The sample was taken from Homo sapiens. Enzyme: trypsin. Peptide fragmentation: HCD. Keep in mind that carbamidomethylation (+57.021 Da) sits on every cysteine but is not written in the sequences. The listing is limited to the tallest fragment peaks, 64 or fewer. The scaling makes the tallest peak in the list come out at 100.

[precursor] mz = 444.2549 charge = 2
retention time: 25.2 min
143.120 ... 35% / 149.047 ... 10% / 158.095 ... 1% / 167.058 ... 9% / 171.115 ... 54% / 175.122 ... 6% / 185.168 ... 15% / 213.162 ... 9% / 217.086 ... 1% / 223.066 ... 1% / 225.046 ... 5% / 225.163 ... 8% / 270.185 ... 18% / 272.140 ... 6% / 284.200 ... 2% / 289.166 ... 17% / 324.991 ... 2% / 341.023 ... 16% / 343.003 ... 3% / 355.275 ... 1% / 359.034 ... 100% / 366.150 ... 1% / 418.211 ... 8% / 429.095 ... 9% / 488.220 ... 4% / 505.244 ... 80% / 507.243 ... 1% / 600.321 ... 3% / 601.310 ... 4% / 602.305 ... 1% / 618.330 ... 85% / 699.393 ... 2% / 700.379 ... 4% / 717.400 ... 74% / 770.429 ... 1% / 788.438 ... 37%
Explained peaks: 175.122 -> y1 +R, 289.166 -> y2 +N, 418.211 -> y3 +Q(deam), 505.244 -> y4 +S, 618.330 -> y5 +L, 717.400 -> y6 +V, 788.438 -> y7 +A, 171.115 -> b2 +VA, 270.185 -> b3 +V, 158.095 -> y1-NH3, 272.140 -> y2-NH3, 488.220 -> y4-NH3, 600.321 -> y5-H2O, 699.393 -> y6-H2O, 700.379 -> y6-NH3, 770.429 -> y7-H2O, 143.120 -> a2, 185.168 -> int VL-CO, 213.162 -> int VL, 217.086 -> int SQ(deam), 284.200 -> int AVL
Rank 1: VAVLSQ(deam)NR
Estimated confidence: 0.98
Monoisotopic mass: 886.4872 Da; Error: +9.0 ppm; Backbone bonds with an ion: 7 of 7; Organism: Homo sapiens; Precursor neutral mass: 886.495 Da